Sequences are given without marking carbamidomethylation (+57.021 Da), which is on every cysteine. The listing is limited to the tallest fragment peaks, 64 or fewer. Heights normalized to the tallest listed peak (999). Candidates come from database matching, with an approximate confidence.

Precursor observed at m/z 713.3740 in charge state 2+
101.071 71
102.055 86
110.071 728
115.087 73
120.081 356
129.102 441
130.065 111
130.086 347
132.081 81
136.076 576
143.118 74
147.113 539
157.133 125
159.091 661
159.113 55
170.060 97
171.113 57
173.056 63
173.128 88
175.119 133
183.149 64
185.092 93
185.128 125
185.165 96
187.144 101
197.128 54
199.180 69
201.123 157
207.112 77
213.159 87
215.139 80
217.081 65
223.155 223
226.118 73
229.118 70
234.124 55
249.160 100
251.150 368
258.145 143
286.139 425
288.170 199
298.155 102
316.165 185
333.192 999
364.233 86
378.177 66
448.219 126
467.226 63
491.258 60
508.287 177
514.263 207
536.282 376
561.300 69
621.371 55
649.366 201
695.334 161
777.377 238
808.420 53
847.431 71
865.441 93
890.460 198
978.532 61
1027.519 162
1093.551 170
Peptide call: DGLLHISEIDWK, probability 0.99
Chemical formula: C65H100N16O20 | Calculated mass: 1424.7300 Da | Precursor mass error: +2.4 ppm | Residues the ladder does not order: D1-G2, S7-E8
Ions assigned: imm(E) 102.055, imm(H) 110.071, y1-H2O 129.102, y1-NH3 130.086, internal GL-CO 143.118, y1 147.113, imm(W) 159.091, internal GL 171.113, b2 173.056, internal IS-CO 173.128, internal IS 201.123, internal SE 217.081, internal LH-CO 223.155, internal ID 229.118, internal LH 251.150, a3 258.145, b3 286.139, y2-NH3 316.165, y2 333.192, internal LLH 364.233, y3 448.219, internal HISE 467.226, a5 508.287, y8^2 514.263, b5 536.282, y4 561.300, a6 621.371, b6 649.366, y6 777.377, b8-H2O 847.431, b8 865.441, y7 890.460, b9 978.532, y8 1027.519, b10 1093.551

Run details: For digestion, trypsin was used. For these measurements the instrument was Q Exactive and fragmentation was done by HCD.